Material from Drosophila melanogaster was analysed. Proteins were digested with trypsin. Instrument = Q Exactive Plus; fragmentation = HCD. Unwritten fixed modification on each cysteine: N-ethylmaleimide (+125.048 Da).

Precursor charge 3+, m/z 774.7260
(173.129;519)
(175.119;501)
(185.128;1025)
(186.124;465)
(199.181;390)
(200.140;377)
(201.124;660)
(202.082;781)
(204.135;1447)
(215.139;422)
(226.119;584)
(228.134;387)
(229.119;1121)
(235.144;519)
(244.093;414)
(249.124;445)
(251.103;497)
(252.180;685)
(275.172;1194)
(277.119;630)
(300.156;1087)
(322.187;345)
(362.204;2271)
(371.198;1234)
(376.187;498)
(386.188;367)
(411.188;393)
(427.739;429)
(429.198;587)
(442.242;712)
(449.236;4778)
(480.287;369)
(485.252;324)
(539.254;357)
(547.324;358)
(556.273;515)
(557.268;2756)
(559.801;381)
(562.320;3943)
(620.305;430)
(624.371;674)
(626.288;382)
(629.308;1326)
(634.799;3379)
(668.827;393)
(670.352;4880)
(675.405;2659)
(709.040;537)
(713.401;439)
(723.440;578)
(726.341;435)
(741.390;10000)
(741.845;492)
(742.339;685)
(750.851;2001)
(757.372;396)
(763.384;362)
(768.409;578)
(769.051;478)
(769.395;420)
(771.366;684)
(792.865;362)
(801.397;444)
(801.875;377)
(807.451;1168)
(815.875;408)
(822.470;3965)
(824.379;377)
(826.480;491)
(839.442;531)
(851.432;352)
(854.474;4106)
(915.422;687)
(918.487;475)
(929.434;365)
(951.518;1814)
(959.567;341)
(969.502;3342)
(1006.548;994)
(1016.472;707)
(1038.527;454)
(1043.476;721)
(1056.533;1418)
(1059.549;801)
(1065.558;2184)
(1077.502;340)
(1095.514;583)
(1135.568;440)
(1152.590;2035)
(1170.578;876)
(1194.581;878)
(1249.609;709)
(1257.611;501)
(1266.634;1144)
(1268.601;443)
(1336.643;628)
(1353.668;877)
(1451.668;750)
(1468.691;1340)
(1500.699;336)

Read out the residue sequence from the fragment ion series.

The neutral mass is 2321.156 Da for the 3+ precursor at m/z 774.7260.

y ladder as read from the C-terminus, with water plus a proton (19.018) as the base:
y2 204.135: +185.117 = a mass that would fit G + K
y3 275.172: +71.037 = A
y4 362.204: +87.032 = S
y5 449.236: +87.032 = S
y6 562.320: +113.084 = L/I
y7 675.405: +113.085 = L/I
y8 822.470: +147.065 = F
y9 951.518: +129.048 = E
y10 1065.558: +114.040 = N
y11 1152.590: +87.032 = S
y12 1266.634: +114.044 = N
y13 1353.668: +87.034 = S
y14 1468.691: +115.023 = D
Difference between MH+ and the last y ion: 853.47 = an open gap

b ions: N-terminus first, starting mass one proton (1.007):
b 442.242: +441.235 = an open gap
b 557.268: +115.026 = D
b 670.352: +113.084 = L/I
b 741.390: +71.038 = A
b 854.474: +113.084 = L/I
b 969.502: +115.028 = D
b 1056.533: +87.031 = S
b 1170.578: +114.045 = N
b 1257.611: +87.033 = S
b 1500.699: +243.088 = a mass that would fit D + Q, or E + N, or G + W

Reading, N- to C-terminus: [gap 441.235]DLALDSNSNEFLLSSA[gap 185.117] (unresolved stretches are given as masses). Each L may be isoleucine.

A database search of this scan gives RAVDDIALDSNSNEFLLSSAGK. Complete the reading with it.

Gap 441.235 -> RAVD (441.234)
Gap 185.117 -> GK (185.116)
Total: 2321.150 Da calculated, 2321.156 Da from the precursor.

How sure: 0.99
Ion assignments: 173.129: internal LS-CO, 185.128: internal IA, 186.124: y2-H2O, 201.124: internal LS, 202.082: internal SN, 204.135: y2, 229.119: internal DI, 244.093: internal NE, 249.124: internal EF-CO, 275.172: y3, 277.119: internal EF, 300.156: internal DIA, 362.204: y4, 371.198: b7++, 427.739: b8++, 442.242: b4, 449.236: y5, 485.252: b9++, 539.254: b5-H2O, 557.268: b5, 562.320: y6, 620.305: b12-H2O++, 629.308: b12++, 668.827: y13-NH3++, 670.352: b6, 675.405: y7, 726.341: y14-NH3++, 741.390: b7, 741.845: b14-H2O++, 742.339: b14-NH3++, 750.851: b14++, 769.051: parent-NH3+++, 815.875: b15-NH3++, 822.470: y8, 824.379: b15++, 826.480: a8, 854.474: b8, 951.518: y9, 969.502: b9, 1038.527: b10-H2O, 1056.533: b10, 1065.558: y10, 1135.568: y11-NH3, 1152.590: y11, 1170.578: b11, 1249.609: y12-NH3, 1257.611: b12, 1266.634: y12, 1336.643: y13-NH3, 1353.668: y13, 1451.668: y14-NH3, 1468.691: y14, 1500.699: b14